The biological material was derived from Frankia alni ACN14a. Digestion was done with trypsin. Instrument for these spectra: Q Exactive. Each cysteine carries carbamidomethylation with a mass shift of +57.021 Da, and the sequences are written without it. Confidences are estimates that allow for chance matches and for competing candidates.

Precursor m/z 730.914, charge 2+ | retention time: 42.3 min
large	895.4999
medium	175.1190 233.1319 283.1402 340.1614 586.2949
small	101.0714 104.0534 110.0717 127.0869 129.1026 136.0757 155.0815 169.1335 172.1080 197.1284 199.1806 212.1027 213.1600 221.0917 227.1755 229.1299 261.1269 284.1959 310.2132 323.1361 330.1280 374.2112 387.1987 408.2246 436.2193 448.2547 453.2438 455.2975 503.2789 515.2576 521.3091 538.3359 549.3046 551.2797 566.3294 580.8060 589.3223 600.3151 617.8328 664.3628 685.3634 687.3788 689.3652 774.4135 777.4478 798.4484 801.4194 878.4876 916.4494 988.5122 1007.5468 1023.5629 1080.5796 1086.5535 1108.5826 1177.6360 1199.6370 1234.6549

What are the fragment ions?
{"175.12": "y1 +R", "387.20": "y3 +PD", "515.26": "y4 +Q", "586.29": "y5 +A", "685.36": "y6 +V", "798.45": "y7 +L", "895.50": "y8 +P", "448.25": "y8++", "1023.56": "y9 +Q", "1080.58": "y10 +G", "1177.64": "y11 +P", "589.32": "y11++", "1234.65": "y12 +G", "617.83": "y12++", "227.18": "b2 +LL", "284.20": "b3 +G", "566.33": "b6 +PGQ", "503.28": "y9-H2O++", "580.81": "y11-NH3++", "549.30": "b6-NH3", "199.18": "a2", "538.34": "a6", "127.09": "internal GP-CO", "155.08": "internal GP", "212.10": "internal GPG", "213.16": "internal LV", "283.14": "internal PGQ", "310.21": "internal PLV", "340.16": "internal GPGQ", "101.07": "immonium Q"}

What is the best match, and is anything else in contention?
LLGPGQPLVAQPDR
Assignment confidence: 99%